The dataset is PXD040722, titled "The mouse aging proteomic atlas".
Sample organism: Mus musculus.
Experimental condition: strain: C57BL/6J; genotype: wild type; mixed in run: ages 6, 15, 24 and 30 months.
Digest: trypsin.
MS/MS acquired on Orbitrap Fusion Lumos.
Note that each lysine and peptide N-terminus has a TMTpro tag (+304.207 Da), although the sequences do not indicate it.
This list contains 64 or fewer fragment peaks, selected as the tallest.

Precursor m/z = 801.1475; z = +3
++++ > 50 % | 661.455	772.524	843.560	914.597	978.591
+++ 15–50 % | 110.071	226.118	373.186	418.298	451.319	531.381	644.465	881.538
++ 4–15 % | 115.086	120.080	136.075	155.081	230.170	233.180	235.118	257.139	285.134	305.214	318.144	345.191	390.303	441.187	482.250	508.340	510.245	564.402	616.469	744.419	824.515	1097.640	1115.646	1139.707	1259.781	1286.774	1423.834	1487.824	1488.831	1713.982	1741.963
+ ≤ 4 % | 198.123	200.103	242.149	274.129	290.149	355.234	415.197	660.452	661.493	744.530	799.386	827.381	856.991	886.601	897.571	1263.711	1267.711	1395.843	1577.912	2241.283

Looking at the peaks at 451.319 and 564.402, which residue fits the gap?
The distance between the peaks is 113.083, which fits the residue mass of leucine or isoleucine (L/I), 113.084.

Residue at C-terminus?
K = lysine.

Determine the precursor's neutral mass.
2400.421 Da, found by subtracting 1.00728 from the m/z and multiplying the difference by 3.

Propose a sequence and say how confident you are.
LLLQAAPQFHPGYPLK 99%

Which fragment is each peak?
* 110.07 = imm(H)
* 120.08 = imm(F)
* 136.08 = imm(Y)
* 155.08 = int. PG
* 198.12 = int. PQ-CO
* 200.10 = int. QA
* 226.12 = int. PQ
* 235.12 = int. HP
* 242.15 = int. LQ
* 257.14 = int. FH-CO
* 285.13 = int. FH
* 305.21 = whole tag
* 318.14 = int. PGY
* 355.23 = int. LLQ
* 373.19 = int. PQF
* 390.30 = a1
* 415.20 = int. PGYP
* 418.30 = b1
* 451.32 = y1
* 510.25 = int. PQFH
* 531.38 = b2
* 564.40 = y2
* 616.47 = a3
* 644.47 = b3
* 661.46 = y3
* 744.42 = y10 2+
* 744.53 = a4
* 772.52 = b4
* 824.52 = y4
* 843.56 = b5
* 881.54 = y5
* 886.60 = a6
* 897.57 = b6-NH3
* 914.60 = b6
* 978.59 = y6
* 1115.65 = y7
* 1139.71 = b8
* 1286.77 = b9
* 1395.84 = a10
* 1423.83 = b10
* 1487.82 = y10
* 1488.83 = y10 13C
* 1577.91 = b12

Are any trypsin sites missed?
Missed cleavages: none.